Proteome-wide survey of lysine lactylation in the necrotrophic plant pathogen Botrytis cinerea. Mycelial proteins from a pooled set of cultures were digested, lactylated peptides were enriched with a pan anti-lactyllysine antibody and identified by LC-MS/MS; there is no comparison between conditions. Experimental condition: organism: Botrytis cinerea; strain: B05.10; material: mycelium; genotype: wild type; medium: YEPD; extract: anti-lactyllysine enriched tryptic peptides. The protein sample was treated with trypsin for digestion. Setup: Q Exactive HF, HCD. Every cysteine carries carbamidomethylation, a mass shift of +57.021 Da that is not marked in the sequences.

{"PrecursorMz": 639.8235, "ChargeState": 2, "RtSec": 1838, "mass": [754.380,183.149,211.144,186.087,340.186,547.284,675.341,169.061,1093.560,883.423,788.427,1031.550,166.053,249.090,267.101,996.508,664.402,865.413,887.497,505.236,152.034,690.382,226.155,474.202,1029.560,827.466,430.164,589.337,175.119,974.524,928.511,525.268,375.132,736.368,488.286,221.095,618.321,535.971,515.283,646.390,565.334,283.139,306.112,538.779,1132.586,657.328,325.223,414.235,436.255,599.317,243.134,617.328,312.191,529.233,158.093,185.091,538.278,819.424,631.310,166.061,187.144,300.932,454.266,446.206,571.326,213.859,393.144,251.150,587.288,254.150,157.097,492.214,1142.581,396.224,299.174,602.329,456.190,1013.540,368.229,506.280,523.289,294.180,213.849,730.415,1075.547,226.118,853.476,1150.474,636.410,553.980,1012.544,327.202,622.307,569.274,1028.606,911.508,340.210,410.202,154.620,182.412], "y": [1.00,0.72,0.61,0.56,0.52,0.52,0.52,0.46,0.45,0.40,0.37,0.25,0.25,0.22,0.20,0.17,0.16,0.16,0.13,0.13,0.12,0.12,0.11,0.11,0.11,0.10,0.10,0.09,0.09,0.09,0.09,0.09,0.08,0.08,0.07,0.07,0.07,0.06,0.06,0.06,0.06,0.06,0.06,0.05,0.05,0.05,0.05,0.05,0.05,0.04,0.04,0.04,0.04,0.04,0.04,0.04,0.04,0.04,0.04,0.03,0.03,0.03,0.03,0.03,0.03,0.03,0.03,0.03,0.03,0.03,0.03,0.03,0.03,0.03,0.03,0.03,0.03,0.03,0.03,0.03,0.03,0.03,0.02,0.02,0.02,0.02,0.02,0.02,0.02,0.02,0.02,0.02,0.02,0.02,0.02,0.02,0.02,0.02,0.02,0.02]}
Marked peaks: y1+ (166.053); y2+ (267.101); y3+ (430.164); y4+ (529.233); y5+ (657.328); y6+ (754.380); y7+ (883.423); y8+ (996.508); y9+ (1093.560); y9++ (547.284); b2+ (186.087); b3+ (283.139); b4+ (396.224); b5+ (525.268); b9+ (1012.544); y2-H2O+ (249.090); y6-CH4SO+ (690.382); y6-H2O+ (736.368); y7-CH4SO+ (819.424); y7-H2O+ (865.413); y9-CH4SO+ (1029.560); y9-H2O+ (1075.547); y9-CH4SO++ (515.283); y9-H2O++ (538.278); b2-NH3+ (169.061); a2+ (158.093); a4+ (368.229); parent-NH3++ (631.310); int(PL-CO) (183.149); int(PL) (211.144); int(QP) (226.118); int(PK) (226.155); int(LE) (243.134); int(PKV) (325.223); int(PLE) (340.186); int(EPKV) (454.266); int(PKVY) (488.286); int(PLEPK) (565.334); int(PKVYT) (589.337); int(PLEPKV) (664.402); b9+ isotope (1013.540)
Sequence: GQPLEPKVYTM[+15.9949] (99%)
Share of listed intensity explained: 68% | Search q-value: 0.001 | Precursor neutral mass: 1277.632 Da